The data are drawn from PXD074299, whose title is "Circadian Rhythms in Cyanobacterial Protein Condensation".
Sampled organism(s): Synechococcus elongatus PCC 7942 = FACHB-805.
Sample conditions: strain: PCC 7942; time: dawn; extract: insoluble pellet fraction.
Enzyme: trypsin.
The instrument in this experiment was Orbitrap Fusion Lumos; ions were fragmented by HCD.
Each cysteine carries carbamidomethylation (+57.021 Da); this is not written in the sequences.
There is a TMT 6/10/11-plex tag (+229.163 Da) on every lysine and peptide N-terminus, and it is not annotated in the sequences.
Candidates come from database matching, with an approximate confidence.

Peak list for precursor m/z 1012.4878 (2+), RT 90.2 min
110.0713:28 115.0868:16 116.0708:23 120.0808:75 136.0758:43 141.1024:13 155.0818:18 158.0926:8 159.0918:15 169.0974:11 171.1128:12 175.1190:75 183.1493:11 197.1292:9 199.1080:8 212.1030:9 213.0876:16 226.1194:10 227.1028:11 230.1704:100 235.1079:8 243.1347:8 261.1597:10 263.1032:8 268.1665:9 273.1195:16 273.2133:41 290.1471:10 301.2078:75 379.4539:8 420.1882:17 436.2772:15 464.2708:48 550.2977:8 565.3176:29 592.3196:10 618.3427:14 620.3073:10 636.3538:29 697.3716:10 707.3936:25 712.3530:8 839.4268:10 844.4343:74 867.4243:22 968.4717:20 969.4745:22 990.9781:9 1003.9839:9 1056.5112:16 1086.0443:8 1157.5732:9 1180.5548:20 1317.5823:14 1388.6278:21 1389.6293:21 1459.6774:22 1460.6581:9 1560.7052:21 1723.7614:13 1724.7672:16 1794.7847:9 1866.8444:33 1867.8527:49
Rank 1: AYTAACTPDFFLFDR (prob. 90%)
PTMs: only the fixed ones; Formula: C91[13C]4H135N20[15N]O26S; Calculated mass: 2022.9712 Da; Explained intensity: 76%; Cleavages seen: 12 of 14
What each peak is:
- 120.0808: imm(F)
- 136.0758: imm(Y)
- 158.0926: y_1-NH3
- 171.1128: internal TP-CO
- 175.1190: y_1
- 199.1080: internal TP
- 213.0876: internal PD
- 230.1704: intact tag
- 235.1079: internal DF-CO
- 261.1597: internal FL
- 263.1032: internal DF
- 273.1195: y_2-NH3
- 273.2133: a_1
- 290.1471: y_2
- 301.2078: b_1
- 420.1882: y_3-NH3
- 436.2772: a_2
- 464.2708: b_2
- 550.2977: y_4
- 565.3176: b_3
- 618.3427: b_4-H2O
- 620.3073: internal PDFFL
- 636.3538: b_4
- 697.3716: y_5
- 707.3936: b_5
- 839.4268: a_6
- 844.4343: y_6
- 867.4243: b_6
- 968.4717: b_7
- 969.4745: b_7+i
- 1003.9839: parent-NH3^2
- 1056.5112: y_8
- 1157.5732: y_9
- 1180.5548: b_9
- 1317.5823: y_10
- 1388.6278: y_11
- 1389.6293: y_11+i
- 1459.6774: y_12
- 1460.6581: y_12+i
- 1560.7052: y_13
- 1723.7614: y_14
- 1724.7672: y_14+i